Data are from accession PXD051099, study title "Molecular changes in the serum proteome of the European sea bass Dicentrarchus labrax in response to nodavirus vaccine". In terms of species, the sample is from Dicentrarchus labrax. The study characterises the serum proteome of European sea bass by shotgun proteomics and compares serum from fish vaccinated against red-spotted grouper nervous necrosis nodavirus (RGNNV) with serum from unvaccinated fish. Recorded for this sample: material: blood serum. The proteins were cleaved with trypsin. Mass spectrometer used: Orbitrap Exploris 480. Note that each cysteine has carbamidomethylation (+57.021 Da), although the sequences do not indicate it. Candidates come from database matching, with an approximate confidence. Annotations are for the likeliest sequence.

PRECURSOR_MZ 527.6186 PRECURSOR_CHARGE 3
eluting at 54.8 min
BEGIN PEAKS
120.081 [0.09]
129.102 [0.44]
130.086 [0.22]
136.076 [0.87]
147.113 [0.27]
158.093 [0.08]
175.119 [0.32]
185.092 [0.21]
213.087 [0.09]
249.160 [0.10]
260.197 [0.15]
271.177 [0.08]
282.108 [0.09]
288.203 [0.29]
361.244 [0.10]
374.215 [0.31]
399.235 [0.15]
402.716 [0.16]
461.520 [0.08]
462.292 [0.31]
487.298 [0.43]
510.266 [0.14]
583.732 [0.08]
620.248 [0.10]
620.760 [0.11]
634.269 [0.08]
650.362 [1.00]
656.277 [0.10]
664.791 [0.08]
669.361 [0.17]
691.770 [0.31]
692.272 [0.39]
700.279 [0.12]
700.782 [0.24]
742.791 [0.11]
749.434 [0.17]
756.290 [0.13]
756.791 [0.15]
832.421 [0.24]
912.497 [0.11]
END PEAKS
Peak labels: 175.119 is y1+ +R, 374.215 is y3+ +QA, 487.298 is y4+ +L, 650.362 is y5+ +Y, 749.434 is y6+ +V, 912.497 is y7+ +Y, 213.087 is b2+ +DP, 669.361 is b6+, 832.421 is b7+ +Y, 158.093 is y1-NH3+, 282.108 is b3-H2O+, 185.092 is a2+, 136.076 is imm. Y
Candidate: DPSIKQYVYLQAR
Conf.: 99%
Chemical formula: C72H113N19O21 | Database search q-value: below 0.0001